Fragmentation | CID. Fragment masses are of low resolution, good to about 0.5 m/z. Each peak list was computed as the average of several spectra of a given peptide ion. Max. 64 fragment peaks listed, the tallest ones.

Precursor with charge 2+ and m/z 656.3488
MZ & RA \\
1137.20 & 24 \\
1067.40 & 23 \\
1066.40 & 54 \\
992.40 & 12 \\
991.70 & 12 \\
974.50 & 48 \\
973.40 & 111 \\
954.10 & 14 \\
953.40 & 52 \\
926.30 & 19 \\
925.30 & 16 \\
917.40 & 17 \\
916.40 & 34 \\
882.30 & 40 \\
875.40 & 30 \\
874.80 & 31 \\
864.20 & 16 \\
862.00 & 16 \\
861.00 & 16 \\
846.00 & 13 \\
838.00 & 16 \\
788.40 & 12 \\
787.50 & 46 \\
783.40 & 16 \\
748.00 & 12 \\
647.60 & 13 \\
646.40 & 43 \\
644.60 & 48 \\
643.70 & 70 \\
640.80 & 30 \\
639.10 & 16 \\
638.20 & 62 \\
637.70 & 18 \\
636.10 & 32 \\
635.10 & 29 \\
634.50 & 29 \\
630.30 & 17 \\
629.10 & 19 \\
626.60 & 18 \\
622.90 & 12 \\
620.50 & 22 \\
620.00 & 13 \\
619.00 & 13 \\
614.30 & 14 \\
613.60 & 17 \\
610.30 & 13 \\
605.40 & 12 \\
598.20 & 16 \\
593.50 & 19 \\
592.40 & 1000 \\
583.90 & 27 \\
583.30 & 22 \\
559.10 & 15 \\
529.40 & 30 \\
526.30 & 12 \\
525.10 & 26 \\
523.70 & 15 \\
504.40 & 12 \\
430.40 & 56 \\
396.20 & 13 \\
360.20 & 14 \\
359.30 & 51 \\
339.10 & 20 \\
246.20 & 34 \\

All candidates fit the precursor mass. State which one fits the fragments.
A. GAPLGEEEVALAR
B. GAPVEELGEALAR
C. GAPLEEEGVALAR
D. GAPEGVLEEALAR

A; GAPLGEEEVALAR.

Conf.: 0.99
Peaks accounted for: y2 at 246.20, y3 at 359.30, y4 at 430.40, y5 at 529.40, y7 at 787.50, y8 at 916.40, y9 at 973.40, y11^2+ at 592.40, b6 at 525.10, b9 at 882.30, b10 at 953.40, b11 at 1066.40, b7-H2O at 636.10, y3 isotope at 360.20, y7 isotope at 788.40, y8 isotope at 917.40, y9 isotope at 974.50, b11 isotope at 1067.40